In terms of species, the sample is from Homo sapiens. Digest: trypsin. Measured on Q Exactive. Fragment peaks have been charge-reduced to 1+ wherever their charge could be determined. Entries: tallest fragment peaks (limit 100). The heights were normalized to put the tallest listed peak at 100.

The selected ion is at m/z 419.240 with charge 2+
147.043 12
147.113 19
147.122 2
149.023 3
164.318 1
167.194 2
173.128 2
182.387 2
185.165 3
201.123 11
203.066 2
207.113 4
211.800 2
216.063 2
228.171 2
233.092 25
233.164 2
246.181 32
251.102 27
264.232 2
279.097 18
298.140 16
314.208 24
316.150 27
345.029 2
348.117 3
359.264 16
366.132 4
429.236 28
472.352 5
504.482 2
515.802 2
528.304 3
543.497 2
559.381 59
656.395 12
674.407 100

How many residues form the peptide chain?
Number of residues: 7.

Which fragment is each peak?
147.11 (y1), 173.13 (internal-SL-CO), 201.12 (internal-SL), 203.07 (internal-DS), 228.17 (y2-H2O), 246.18 (y2), 251.10 (a2), 279.10 (b2), 298.14 (internal-DSL-H2O), 314.21 (internal-SLL), 316.15 (internal-DSL), 348.12 (b3-H2O), 359.26 (y3), 366.13 (b3), 429.24 (internal-DSLL), 472.35 (y4), 559.38 (y5), 656.40 (y6-H2O), 674.41 (y6)

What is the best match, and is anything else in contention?
YDSLLVK
Chance of being right: 99%

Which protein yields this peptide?
Pyruvate carboxylase, mitochondrial (PC, P11498), residues 422 to 428.

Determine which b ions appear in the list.
b2 and b3.